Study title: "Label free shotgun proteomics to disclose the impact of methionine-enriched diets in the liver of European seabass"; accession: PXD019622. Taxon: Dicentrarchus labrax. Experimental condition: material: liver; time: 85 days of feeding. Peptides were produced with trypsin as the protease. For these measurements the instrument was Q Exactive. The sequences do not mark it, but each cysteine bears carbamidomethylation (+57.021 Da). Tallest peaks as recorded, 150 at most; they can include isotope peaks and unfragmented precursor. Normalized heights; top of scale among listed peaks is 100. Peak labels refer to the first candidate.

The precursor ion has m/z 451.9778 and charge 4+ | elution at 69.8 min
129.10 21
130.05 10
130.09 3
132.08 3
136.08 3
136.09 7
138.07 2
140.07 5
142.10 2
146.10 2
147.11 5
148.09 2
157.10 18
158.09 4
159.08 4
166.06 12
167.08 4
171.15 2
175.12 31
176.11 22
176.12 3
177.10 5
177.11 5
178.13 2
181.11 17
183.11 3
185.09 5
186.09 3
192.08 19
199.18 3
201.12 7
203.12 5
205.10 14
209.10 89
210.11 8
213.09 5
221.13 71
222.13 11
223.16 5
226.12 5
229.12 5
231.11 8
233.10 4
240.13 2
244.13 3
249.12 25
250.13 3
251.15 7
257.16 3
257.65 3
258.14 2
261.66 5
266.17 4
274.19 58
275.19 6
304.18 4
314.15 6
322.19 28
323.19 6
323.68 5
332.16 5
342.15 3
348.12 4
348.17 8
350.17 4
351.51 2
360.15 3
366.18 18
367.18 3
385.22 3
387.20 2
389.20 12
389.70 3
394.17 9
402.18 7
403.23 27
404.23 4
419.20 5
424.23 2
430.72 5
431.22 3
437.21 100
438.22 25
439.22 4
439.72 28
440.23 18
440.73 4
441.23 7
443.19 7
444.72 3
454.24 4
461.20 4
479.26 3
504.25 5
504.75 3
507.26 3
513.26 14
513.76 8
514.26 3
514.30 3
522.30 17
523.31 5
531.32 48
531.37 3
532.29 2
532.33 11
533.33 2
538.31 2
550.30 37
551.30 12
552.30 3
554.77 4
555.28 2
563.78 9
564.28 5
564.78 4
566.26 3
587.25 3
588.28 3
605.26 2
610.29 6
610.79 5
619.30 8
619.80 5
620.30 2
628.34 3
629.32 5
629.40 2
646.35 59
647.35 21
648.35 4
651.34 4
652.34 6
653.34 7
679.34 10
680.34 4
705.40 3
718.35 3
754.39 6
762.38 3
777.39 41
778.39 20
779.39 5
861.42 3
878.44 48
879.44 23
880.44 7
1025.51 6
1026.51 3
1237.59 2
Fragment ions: y1-17 at 158.09; y1 at 175.12; y1 13C at 176.12; a2 at 181.11; int. LD-28 at 201.12; int. TM-28 at 205.10; b2 at 209.10; b2 13C at 210.11; int. TF-28 at 221.13; int. TF-28 13C at 222.13; int. HL-28 at 223.16; int. LD at 229.12; int. TF-18 at 231.11; int. TM at 233.10; int. KE-18 at 240.13; int. DK at 244.13; int. TF at 249.12; int. TF 13C at 250.13; int. HL at 251.15; y2-17 at 257.16; y4-17(2+) at 257.65; int. KE at 258.14; y4(2+) at 266.17; y2 at 274.19; y2 13C at 275.19; b3-18 at 304.18; b3 at 322.19; b3 13C at 323.19; y5(2+) at 323.68; int. TFT-18 at 332.16; int. TMD at 348.12; int. TFT at 350.17; int. HLD at 366.18; int. HLD 13C at 367.18; y3-18 at 385.22; y6(2+) at 389.20; y6(2+) 13C at 389.70; y3 at 403.23; y3 13C at 404.23; y10(3+) at 419.20; y7-18(2+) at 430.72; y7-18(2+) 13C at 431.22; b4 at 437.21; b4 13C at 438.22; b4 13C2 at 439.22; y7(2+) at 439.72; y7(2+) 13C at 440.23; y7(2+) 13C2 at 440.73; int. HLDI at 479.26; y8-18(2+) at 504.25; y8-18(2+) 13C at 504.75; y8(2+) at 513.26; y8(2+) 13C at 513.76; y8(2+) 13C2 at 514.26; y4-17 at 514.30; a5 at 522.30; a5 13C at 523.31; y4 at 531.32; b5-18 at 532.29; y4 13C at 532.33; y4 13C2 at 533.33; b5 at 550.30; b5 13C at 551.30; b5 13C2 at 552.30; y9-18(2+) at 554.77; y9-18(2+) 13C at 555.28; y9(2+) at 563.78; y9(2+) 13C at 564.28; y9(2+) 13C2 at 564.78; y10-18(2+) at 619.30; y10-18(2+) 13C at 619.80; y10-18(2+) 13C2 at 620.30; y5-18 at 628.34; y5-17 at 629.32; y5 at 646.35; y5 13C at 647.35; y5 13C2 at 648.35; a6 at 651.34; b6 at 679.34; b6 13C at 680.34; b7-18 at 762.38; y6 at 777.39; y6 13C at 778.39; y6 13C2 at 779.39; y7-17 at 861.42; y7 at 878.44; y7 13C at 879.44; y7 13C2 at 880.44; y8 at 1025.51; y8 13C at 1026.51; y10-18 at 1237.59
Best hit: AHLDIETFTMDKEVR (0.99)
Elemental formula: C78H125N21O26S | Calculated monoisotopic mass: 1803.8825 Da | Explained intensity: 79% | Bond coverage: 13 of 14 | Observed mass: 1803.882 Da | Residues whose order the peaks leave open: A1-H2